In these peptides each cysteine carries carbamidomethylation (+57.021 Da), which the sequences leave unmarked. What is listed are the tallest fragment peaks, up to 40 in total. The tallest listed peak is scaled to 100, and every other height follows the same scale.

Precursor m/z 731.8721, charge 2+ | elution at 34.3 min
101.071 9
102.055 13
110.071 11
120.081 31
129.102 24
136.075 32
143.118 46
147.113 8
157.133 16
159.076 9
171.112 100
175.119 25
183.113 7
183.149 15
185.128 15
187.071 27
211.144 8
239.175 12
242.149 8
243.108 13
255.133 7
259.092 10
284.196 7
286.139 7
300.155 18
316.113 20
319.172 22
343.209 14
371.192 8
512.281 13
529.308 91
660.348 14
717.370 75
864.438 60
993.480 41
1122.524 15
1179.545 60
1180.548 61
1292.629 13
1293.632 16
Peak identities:
  102.055 imm. E
  120.081 imm. F
  143.118 a2
  157.133 internal AL-CO
  159.076 internal GE-CO
  171.112 b2
  175.119 y1
  183.149 internal PI-CO
  185.128 internal AL
  187.071 internal GE
  211.144 internal PI
  242.149 internal ALG
  259.092 internal EE
  284.196 b3
  300.155 internal LGE
  316.113 internal GEE
  319.172 y3
  371.192 internal ALGE
  512.281 y5-NH3
  529.308 y5
  660.348 y6
  717.370 y7
  864.438 y8
  993.480 y9
  1122.524 y10
  1179.545 y11
  1180.548 y11 isotope
  1292.629 y12
  1293.632 y12 isotope
Likeliest peptide: VALGEEFGMPIGSR (0.99)
PTMs: none
Calculated mass: 1461.7286 Da
Share of listed intensity explained: 86%
Backbone bonds with an ion: 10 of 13
Protein: Hydrogenase, Fe-only (Cthe_0342, A3DCA1)
Protein positions: 236-249
Taxon: Acetivibrio thermocellus
Order taken from the database: V1-A2, P10-I11, G12-S13

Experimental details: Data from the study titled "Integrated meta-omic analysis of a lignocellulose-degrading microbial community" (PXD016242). Cells separated from substrate by centrifugation, bead-beating lysis, SDS-PAGE with each lane cut into 16 slices, in-gel trypsin digestion, C18 desalting; nanoLC-MS/MS on Q Exactive, 90 min gradient, data-dependent top-10, label-free quantification. Experimental condition: organism: SEM1b microbial consortium (Ruminiclostridium thermocellum, Coprothermobacter proteolyticus, Methanothermobacter thermautotrophicus and others); material: cells from culture; medium: spruce cellulose medium; time: 13 h. Enzymatic digestion was performed using trypsin. Instrument and fragmentation method: Q Exactive, HCD.